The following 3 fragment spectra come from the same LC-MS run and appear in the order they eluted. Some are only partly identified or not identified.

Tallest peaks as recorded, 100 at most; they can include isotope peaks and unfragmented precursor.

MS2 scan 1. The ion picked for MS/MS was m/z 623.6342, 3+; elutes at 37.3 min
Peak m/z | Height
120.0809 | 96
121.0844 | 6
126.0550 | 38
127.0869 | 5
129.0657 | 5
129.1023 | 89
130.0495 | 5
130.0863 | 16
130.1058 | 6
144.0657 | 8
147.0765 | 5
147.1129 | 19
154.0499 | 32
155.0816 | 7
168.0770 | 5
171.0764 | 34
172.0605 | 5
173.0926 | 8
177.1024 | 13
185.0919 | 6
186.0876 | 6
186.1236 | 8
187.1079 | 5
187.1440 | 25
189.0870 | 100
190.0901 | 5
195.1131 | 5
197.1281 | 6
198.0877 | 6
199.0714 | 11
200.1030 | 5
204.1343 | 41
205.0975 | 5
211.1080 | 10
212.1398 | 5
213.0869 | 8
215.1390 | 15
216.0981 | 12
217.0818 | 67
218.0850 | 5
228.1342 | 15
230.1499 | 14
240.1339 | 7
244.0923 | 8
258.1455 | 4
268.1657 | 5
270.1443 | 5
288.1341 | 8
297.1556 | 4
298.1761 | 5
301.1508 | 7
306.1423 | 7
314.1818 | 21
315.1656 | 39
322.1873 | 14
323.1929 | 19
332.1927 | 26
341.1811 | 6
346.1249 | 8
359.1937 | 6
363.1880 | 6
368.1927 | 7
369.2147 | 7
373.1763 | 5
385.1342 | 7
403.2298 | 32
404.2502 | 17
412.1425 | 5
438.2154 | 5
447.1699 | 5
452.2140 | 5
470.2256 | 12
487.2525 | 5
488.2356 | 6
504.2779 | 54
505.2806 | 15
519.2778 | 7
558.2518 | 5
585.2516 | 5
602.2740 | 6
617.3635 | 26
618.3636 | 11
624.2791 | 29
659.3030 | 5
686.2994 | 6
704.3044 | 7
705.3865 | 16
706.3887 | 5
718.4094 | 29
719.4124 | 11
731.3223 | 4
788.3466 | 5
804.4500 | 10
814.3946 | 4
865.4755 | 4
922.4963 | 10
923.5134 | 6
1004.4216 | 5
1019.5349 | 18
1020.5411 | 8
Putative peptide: SEETKEN[+0.9840]QGFTLTAQGK - 0.65; else SEETKENQ[+0.9840]GFTLTAQGK - 0.25
Peaks accounted for under the best match: 120.0809 imm(F), 121.0844 imm(F) 13C, 129.1023 y1-H2O, 130.0863 y1-NH3, 130.1058 y1-H2O 13C, 147.1129 y1, 155.0816 int TA-H2O, 173.0926 int TA, 177.1024 int GF-CO, 186.0876 int QG, 186.1236 y2-H2O, 187.1079 y2-NH3, 187.1440 int TL-CO, 189.0870 a2, 190.0901 a2 13C, 197.1281 int TL-H2O, 199.0714 b2-H2O, 200.1030 int AQ, 204.1343 y2, 205.0975 int GF, 212.1398 int TK-H2O, 215.1390 int TL, 216.0981 int N[+0.9840]Q-CO, 217.0818 b2, 218.0850 b2 13C, 230.1499 int TK, 240.1339 int KE-H2O, 244.0923 int N[+0.9840]Q, 258.1455 int KE, 288.1341 b5^2, 301.1508 int TAQ, 306.1423 int GFT, 314.1818 y3-H2O, 315.1656 y3-NH3, 332.1927 y3, 341.1811 int ETK-H2O, 346.1249 b3, 359.1937 int ETK, 403.2298 y4, 447.1699 b4, 487.2525 y5-NH3, 488.2356 int EETK, 504.2779 y5, 505.2806 y5 13C, 617.3635 y6, 618.3636 y6 13C, 686.2994 b6-H2O, 704.3044 b6, 718.4094 y7, 719.4124 y7 13C, 865.4755 y8, 922.4963 y9, 1004.4216 b9

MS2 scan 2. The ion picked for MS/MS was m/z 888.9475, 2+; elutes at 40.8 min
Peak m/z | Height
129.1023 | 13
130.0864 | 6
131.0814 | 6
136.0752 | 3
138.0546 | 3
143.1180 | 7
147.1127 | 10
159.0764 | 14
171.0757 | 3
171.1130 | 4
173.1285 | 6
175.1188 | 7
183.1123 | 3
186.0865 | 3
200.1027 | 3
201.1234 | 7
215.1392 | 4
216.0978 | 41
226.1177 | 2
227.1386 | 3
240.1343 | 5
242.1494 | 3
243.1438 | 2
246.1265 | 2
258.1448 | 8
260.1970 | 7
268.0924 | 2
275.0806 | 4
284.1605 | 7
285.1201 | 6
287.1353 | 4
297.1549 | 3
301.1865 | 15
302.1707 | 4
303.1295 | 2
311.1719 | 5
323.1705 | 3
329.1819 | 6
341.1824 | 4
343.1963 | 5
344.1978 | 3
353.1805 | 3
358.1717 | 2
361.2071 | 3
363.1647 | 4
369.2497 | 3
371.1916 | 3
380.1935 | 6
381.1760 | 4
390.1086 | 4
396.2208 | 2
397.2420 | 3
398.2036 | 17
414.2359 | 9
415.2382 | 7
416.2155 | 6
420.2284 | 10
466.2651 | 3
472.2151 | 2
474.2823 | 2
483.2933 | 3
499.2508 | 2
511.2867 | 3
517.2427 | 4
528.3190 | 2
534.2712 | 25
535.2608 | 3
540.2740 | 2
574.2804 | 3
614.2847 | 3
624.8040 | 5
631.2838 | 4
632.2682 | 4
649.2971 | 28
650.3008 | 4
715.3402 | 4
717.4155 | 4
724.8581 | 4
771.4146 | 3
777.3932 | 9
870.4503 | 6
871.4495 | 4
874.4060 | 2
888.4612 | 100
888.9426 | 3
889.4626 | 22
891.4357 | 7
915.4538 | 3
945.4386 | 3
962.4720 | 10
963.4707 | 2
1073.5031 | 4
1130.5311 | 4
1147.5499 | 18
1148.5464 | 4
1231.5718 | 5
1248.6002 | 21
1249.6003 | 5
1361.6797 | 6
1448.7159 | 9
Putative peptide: SAGLSLTGQANKN[+0.9840]NC[+57.0215]LK - 0.85; else SAGLSLTGQANKNN[+0.9840]C[+57.0215]LK - 0.10
Mods: deamidation on N13 and carbamidomethylation on C15
Theoretical neutral mass: 1775.8836 Da
Mass error: -1.8 ppm
Residues the ladder does not order: S1-A2, G8-Q9
Peaks accounted for under the best match: 129.1023 y1-H2O, 130.0864 y1-NH3, 131.0814 a2, 143.1180 int GL-CO, 147.1127 y1, 159.0764 b2, 171.1130 int GL, 173.1285 int LS-CO, 183.1123 int LS-H2O, 186.0865 int GQ, 200.1027 int QA, 201.1234 int LS, 215.1392 int LT, 216.0978 b3, 240.1343 int GLS-H2O, 242.1494 int AGL, 243.1438 int NK, 258.1448 int GLS, 260.1970 y2, 275.0806 int NC[+57.0215], 284.1605 int SLT-H2O, 287.1353 int TGQ, 301.1865 a4, 302.1707 int SLT, 311.1719 b4-H2O, 329.1819 b4, 358.1717 int NKN[+0.9840], 390.1086 int N[+0.9840]NC[+57.0215], 398.2036 b5-H2O, 416.2155 b5, 420.2284 y3, 472.2151 int NKN[+0.9840]N, 511.2867 b6-H2O, 517.2427 y4-NH3, 534.2712 y4, 574.2804 y10^2, 624.8040 y11^2, 632.2682 y5-NH3, 649.2971 y5, 650.3008 y5 13C, 724.8581 y13^2, 777.3932 y6, 874.4060 y7-NH3, 891.4357 y7, 945.4386 y8-NH3, 962.4720 y8, 963.4707 y8 13C, 1073.5031 y9-NH3, 1130.5311 y10-NH3, 1147.5499 y10, 1148.5464 y10 13C, 1231.5718 y11-NH3, 1248.6002 y11, 1249.6003 y11 13C, 1361.6797 y12, 1448.7159 y13

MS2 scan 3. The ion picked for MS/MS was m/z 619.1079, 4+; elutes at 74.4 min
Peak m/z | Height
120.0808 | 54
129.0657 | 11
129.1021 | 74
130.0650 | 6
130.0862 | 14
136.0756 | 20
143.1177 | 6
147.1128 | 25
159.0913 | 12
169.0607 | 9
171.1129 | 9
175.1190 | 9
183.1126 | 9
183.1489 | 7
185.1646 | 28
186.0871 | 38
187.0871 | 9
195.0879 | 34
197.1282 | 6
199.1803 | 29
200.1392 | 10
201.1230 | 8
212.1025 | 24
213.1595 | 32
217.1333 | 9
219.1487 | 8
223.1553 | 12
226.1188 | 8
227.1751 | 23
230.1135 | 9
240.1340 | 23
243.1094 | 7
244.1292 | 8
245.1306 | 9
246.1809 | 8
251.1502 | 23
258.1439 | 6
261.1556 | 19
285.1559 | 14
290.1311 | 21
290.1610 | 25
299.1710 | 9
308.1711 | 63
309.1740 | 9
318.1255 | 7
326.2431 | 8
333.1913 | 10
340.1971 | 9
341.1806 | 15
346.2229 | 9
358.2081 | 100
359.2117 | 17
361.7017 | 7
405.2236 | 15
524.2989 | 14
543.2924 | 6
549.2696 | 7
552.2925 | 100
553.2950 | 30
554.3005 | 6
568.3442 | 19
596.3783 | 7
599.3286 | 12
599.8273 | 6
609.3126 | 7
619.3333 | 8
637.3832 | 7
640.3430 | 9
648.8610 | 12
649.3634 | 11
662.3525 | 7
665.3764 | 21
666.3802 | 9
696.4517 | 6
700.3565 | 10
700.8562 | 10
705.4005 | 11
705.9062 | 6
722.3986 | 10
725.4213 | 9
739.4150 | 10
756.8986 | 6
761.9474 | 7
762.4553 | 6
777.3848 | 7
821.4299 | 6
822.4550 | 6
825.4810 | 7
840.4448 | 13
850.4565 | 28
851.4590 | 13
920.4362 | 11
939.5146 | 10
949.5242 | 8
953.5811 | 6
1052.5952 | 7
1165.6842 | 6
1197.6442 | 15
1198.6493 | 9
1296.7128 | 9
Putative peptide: HGIPFLGQVLLVDEKEKPIPNK selected as M+2 - 0.99
Mods: none
Theoretical neutral mass: 2470.3948 Da
Residues the ladder does not order: H1-G2, D13-E14, E16-K17, P18-I19
Peaks accounted for: 120.0808 imm(F), 129.1021 y1-H2O, 130.0862 y1-NH3, 143.1177 int GI-CO, 147.1128 y1, 171.1129 int GI, 185.1646 int VL-CO, 186.0871 int GQ, 195.0879 b2, 199.1803 int LL-CO, 212.1025 int PN, 213.1595 int VL, 217.1333 int PF-CO, 227.1751 int LL, 240.1340 int EK-H2O, 244.1292 y2-NH3, 245.1306 int PF, 258.1439 int EK, 261.1556 y2, 285.1559 int GQV, 290.1610 b3-H2O, 299.1710 int LGQ, 308.1711 b3, 309.1740 b3 13C, 326.2431 int VLL, 333.1913 b6^2, 340.1971 y3-H2O, 341.1806 y3-NH3, 358.2081 y3, 359.2117 y3 13C, 361.7017 b7^2, 405.2236 b4, 524.2989 a5, 543.2924 int PFLGQ, 552.2925 b5, 553.2950 b5 13C, 554.3005 b5 13C2, 568.3442 y5, 599.3286 y10^2, 599.8273 y10^2 13C, 637.3832 a6, 640.3430 y11-NH3^2, 648.8610 y11^2, 649.3634 y11^2 13C, 665.3764 b6, 666.3802 b6 13C, 705.4005 y12^2, 705.9062 y12^2 13C, 722.3986 b7, 761.9474 y13^2, 762.4553 y13^2 13C, 825.4810 y7, 850.4565 b8, 851.4590 b8 13C, 949.5242 b9, 953.5811 y8, 1197.6442 y10, 1198.6493 y10 13C, 1296.7128 y11

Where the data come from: The enzyme used for digestion was trypsin. The mass spectrometer was Q Exactive.